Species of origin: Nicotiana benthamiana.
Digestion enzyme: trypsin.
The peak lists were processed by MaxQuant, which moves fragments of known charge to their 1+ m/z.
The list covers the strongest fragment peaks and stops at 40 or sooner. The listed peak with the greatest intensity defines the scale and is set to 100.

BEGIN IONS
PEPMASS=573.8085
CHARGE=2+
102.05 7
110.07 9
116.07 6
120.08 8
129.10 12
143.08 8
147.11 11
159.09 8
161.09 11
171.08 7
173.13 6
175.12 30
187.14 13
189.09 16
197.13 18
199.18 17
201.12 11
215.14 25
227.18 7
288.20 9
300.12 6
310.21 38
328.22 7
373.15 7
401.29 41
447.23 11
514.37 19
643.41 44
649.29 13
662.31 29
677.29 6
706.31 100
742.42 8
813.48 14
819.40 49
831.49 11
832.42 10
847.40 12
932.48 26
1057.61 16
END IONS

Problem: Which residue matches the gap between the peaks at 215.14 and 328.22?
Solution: The match is leucine or isoleucine (L/I): gap 113.08, residue mass 113.08.

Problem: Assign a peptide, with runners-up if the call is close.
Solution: LTLIGSDGSQR
Confidence: confident, 99%
Alternative assignments: -

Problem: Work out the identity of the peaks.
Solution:
175.12	y1
187.14	a2
197.13	b2-18
199.18	LI-28 internal
215.14	b2
227.18	LI internal
310.21	b3-18
328.22	b3
447.23	y4
649.29	y6
706.31	y7
819.40	y8
932.48	y9